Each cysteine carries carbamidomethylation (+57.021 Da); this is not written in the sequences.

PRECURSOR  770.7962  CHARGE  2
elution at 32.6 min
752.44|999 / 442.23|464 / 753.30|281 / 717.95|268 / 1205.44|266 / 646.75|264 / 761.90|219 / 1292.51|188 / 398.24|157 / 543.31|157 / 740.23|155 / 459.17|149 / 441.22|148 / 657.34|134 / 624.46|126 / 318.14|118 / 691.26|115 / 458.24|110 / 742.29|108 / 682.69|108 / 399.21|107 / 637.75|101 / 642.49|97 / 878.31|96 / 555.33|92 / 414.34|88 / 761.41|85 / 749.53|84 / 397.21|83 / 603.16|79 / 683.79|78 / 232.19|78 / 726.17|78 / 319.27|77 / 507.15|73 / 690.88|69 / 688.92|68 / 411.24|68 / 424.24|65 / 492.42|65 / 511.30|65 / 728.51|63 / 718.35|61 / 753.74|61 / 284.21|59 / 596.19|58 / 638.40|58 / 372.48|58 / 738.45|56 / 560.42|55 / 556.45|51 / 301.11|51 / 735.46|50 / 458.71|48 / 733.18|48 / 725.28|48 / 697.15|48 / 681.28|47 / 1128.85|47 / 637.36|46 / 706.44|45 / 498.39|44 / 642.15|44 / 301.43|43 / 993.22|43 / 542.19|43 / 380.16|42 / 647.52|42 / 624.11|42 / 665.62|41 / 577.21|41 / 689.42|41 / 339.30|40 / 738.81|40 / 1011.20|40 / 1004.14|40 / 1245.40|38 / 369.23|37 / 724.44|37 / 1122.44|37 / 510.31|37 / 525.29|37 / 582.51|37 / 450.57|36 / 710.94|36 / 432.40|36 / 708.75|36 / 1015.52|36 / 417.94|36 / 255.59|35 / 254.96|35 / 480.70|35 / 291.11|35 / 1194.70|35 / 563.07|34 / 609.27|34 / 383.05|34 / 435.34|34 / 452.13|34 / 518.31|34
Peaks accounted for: y7+ 749.53, y8+ +E 878.31, y11+ +PDD 1205.44, y12+ +S 1292.51, y12++ 646.75, y12-H2O++ 637.75, b3-H2O+ 318.14, precursor-H2O++ 761.90
Shortlist:
- FTSPDDEGEDGDEK - 90%
Molecular formula: C62H89N15O31
Monoisotopic mass: 1539.5849 Da
Explained intensity: 15%
Cleavages seen: 4 of 13
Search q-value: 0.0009
Protein match: Uncharacterized protein (AB1Y20_009914, A0AB34K277)
Location: 13-26

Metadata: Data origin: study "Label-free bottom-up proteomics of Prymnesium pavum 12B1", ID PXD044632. The sample derives from Prymnesium parvum. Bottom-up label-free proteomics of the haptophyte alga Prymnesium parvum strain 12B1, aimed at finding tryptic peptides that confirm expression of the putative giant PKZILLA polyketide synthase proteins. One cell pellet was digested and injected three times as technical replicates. Sample details: strain: 12B1; material: lyophilized cell pellet; extract: tryptic peptides (urea/SDS lysate). Digestion enzyme: trypsin. Recorded with CID fragmentation (instrument: Orbitrap Fusion). Expect fragment mass errors of up to 0.5 m/z.